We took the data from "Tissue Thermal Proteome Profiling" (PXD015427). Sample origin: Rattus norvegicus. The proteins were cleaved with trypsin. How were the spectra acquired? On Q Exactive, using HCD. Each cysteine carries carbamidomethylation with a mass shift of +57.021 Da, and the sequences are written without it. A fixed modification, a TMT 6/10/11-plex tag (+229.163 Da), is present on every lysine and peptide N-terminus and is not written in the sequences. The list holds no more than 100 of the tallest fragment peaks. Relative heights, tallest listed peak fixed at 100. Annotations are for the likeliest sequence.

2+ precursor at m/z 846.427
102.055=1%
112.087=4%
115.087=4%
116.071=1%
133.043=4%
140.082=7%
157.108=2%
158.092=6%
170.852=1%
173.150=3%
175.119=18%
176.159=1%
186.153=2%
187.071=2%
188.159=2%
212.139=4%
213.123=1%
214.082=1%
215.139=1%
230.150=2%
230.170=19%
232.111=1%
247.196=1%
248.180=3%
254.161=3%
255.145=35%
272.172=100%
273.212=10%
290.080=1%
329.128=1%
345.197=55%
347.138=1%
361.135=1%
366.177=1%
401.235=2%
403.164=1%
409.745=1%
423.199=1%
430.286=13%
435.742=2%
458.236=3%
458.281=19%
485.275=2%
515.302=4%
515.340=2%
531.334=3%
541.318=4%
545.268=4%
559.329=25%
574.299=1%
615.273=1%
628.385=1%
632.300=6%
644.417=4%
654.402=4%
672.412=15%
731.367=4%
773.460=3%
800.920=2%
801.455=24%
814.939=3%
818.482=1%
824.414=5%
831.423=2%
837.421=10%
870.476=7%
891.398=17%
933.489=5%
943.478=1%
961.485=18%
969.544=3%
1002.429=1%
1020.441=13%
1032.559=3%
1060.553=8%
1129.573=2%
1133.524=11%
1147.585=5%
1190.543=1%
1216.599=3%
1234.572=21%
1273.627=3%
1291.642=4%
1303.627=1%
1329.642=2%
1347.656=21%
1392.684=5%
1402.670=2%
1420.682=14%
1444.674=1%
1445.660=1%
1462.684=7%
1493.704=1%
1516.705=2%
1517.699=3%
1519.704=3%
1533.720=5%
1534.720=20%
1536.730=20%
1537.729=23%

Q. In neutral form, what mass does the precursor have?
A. Neutral mass: 1690.839 Da; formula: (m/z − 1.00728) × 2.

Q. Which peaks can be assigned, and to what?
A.
y1	175.119
y2	272.172
y4	458.236
y5	545.268
y6	632.300
y7	731.367
y8	891.398
y9	1020.441
y10	1133.524
y11	1234.572
y12	1347.656
b1	345.197
b2	458.281
b3	559.329
b4	672.412
b5	801.455
b6	961.485
b7	1060.553
b8	1147.585
b10	1291.642
b11	1420.682
y1-H2O	157.108
y1-NH3	158.092
y2-H2O	254.161
y2-NH3	255.145
y6-NH3	615.273
y9-H2O	1002.429
y12-H2O	1329.642
b3-H2O	541.318
b4-H2O	654.402
b6-H2O	943.478
b8-H2O	1129.573
b9-H2O	1216.599
b10-H2O	1273.627
b11-H2O	1402.670
a2	430.286
a3	531.334
a4	644.417
a5	773.460
a6	933.489
a7	1032.559
a11	1392.684
precursor-H2O++	837.421
GE internal	187.071
IT internal	215.139
EC internal	290.080
CVS-H2O internal	329.128
CVS internal	347.138
SSGE internal	361.135
LEC internal	403.164
Imm-E	102.055
Imm-R-NH3	112.087
Imm-C(cam)	133.043
cleaved tag	230.170

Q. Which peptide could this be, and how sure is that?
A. DITLECVSSGEPR (confidence 99%)